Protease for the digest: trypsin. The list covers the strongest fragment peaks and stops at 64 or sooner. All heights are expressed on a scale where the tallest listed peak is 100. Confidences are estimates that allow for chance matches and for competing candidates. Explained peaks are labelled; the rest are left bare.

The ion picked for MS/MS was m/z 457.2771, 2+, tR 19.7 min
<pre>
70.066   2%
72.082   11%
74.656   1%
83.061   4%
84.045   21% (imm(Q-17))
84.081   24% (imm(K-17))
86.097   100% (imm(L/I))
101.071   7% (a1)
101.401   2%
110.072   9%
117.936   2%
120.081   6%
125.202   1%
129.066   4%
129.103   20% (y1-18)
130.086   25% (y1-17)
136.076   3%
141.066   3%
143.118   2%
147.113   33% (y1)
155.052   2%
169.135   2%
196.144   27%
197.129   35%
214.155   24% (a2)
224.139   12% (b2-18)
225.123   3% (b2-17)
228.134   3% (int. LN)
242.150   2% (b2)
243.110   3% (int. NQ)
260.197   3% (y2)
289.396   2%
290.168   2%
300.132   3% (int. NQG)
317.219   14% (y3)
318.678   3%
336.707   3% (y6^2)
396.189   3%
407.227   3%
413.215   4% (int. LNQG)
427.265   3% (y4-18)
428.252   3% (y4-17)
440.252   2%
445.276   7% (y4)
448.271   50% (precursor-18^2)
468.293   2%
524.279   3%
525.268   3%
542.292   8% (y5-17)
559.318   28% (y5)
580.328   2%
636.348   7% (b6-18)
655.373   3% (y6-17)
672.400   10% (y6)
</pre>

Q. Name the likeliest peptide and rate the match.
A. QLLNQGIK
Est. probability: 0.99

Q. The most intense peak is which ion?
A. The signal at m/z 86.097 corresponds to imm(L/I), namely the immonium ion of leucine or isoleucine.

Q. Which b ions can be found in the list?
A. b2.

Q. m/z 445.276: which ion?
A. mz=445.276; ion=y4; description=the last 4 residues (QGIK), charge 1+

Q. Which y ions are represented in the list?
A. y1, y2, y3, y4, y5 and y6.